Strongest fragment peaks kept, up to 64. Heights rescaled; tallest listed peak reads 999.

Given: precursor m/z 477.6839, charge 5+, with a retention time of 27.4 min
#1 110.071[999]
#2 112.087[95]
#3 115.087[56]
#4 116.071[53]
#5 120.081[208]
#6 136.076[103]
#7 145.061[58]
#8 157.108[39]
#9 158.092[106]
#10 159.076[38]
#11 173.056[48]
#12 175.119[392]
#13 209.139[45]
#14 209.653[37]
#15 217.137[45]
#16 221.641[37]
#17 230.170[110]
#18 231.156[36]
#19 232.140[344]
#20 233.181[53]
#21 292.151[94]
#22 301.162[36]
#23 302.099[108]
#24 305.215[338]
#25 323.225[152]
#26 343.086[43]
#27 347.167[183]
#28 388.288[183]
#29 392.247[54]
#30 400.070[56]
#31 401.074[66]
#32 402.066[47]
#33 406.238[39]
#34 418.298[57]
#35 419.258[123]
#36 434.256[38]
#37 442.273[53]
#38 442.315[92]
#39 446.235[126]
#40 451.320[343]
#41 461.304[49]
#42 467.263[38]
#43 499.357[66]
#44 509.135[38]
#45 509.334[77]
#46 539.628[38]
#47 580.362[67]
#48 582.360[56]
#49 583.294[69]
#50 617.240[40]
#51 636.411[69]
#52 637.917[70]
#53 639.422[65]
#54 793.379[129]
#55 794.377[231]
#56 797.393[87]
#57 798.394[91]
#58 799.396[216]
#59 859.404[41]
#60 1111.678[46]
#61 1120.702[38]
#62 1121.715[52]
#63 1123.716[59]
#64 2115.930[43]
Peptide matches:
1. (tmtpro)-K(tmtpro)K(tmtpro)VQEFEHVN(deam)GR, 0.99
Molecular formula: C88[13C]21H177N23[15N]6O29
Calculated monoisotopic mass: 2383.3794 Da
Precursor error: +1.6 ppm
Intensity explained: 45%
Backbone bonds with an ion: 6 of 11
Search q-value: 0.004
Protein: Chromodomain-helicase-DNA-binding protein 4 (CHD4, Q14839)
Position in protein: 1504-1515
Species: Homo sapiens
Observed mass: 2383.383 Da
Residues whose order the peaks leave open: K1-E5, F6-E7
Peak annotations:
110.071  imm. H
112.087  imm. R-NH3
120.081  imm. F
157.108  y1-H2O
158.092  y1-NH3
175.119  y1
232.140  y2
292.151  y5++
305.215  whole tag
347.167  y3
446.235  y4
509.334  b5+++
583.294  y5
859.404  y7

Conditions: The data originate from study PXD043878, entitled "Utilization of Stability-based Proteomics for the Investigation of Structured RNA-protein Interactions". Source organism: Homo sapiens. Sample conditions: strain: LNCaP; material: nuclear lysate. The proteins were cleaved with trypsin. Measured on Orbitrap Exploris 480 (HCD).